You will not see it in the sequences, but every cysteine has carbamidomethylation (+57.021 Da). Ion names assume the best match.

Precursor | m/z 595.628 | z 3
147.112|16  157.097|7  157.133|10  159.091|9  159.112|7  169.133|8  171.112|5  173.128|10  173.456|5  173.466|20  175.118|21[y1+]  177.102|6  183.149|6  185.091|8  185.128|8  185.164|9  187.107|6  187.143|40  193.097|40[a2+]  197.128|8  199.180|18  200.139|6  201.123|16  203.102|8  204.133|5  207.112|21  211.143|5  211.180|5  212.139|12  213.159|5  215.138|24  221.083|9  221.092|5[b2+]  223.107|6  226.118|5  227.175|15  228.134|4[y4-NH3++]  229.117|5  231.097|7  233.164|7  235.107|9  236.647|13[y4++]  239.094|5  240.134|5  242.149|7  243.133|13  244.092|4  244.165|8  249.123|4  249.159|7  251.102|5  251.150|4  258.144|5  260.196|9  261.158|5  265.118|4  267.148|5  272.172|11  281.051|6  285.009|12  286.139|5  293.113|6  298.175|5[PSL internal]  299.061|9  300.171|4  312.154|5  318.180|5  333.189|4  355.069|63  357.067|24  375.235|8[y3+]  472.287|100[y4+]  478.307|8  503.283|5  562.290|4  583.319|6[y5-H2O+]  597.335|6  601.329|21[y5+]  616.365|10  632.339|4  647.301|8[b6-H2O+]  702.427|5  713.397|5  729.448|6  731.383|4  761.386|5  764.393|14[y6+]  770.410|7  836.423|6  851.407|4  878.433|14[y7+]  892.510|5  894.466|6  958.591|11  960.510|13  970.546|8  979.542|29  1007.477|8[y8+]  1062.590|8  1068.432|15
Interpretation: GYTTELLENYEPSLR - 0.99
Modifications: none
Measured neutral mass: 1783.862 Da
Residues whose order the peaks leave open: G1-Y2, T3-L7, S13-L14

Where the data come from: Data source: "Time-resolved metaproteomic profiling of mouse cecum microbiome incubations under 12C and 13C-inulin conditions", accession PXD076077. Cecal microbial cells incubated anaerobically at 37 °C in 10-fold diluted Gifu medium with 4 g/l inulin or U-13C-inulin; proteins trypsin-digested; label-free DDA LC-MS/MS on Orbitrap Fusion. Peptides were generated by digestion with trypsin. Spectra were recorded on Orbitrap Fusion using HCD fragmentation.